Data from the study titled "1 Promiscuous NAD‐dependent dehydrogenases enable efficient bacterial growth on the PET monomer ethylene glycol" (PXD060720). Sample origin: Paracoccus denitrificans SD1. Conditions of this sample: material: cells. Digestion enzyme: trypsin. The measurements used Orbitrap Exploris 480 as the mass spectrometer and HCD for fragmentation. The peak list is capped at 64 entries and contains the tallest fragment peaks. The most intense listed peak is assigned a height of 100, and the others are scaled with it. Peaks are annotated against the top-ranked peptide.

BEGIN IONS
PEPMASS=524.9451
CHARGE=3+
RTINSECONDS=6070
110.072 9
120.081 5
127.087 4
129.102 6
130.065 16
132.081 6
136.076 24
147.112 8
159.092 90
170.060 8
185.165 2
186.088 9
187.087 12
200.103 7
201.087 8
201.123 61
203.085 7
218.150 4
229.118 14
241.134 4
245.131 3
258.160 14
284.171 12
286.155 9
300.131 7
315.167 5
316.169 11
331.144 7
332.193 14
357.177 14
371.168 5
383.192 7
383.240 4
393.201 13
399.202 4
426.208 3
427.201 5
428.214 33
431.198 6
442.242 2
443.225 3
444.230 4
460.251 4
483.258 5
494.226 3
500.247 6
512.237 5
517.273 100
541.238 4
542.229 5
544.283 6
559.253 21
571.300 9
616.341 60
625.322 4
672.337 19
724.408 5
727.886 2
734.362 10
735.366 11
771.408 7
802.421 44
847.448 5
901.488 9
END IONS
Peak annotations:
147.112 y1
218.150 y2
332.193 y3
460.251 y4
517.273 y5
616.341 y6
802.421 y7
901.488 y8
229.118 b2
357.177 b3
428.214 b4
559.253 b5
672.337 b6
771.408 b7
129.102 y1-H2O
315.167 y3-NH3
442.242 y4-H2O
443.225 y4-NH3
500.247 y5-NH3
393.201 y7-NH3++
542.229 b5-NH3
201.123 a2
186.088 internal-GQ
200.103 internal-QA
203.085 internal-AM
245.131 internal-ML
258.160 internal-VW-CO
286.155 internal-VW
300.131 internal-GQN
316.169 internal-AML
331.144 internal-QAM
371.168 internal-GQNA
399.202 internal-VGQN
444.230 internal-LQAM
159.092 W immonium
Possible identities: {"DLQAMLVWVGQNAK": "99%"}
Chemical formula: C70H113N19O20S; Mass error: +0.3 ppm; Explained intensity: 75%; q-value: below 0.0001; From protein: Helicase HerA-like C-terminal domain-containing protein (Pden_1380, A1B1T7); Position in protein: 166-179; Organism: Paracoccus denitrificans; Precursor neutral mass: 1571.813 Da; Stretches of unproven order: D1-L2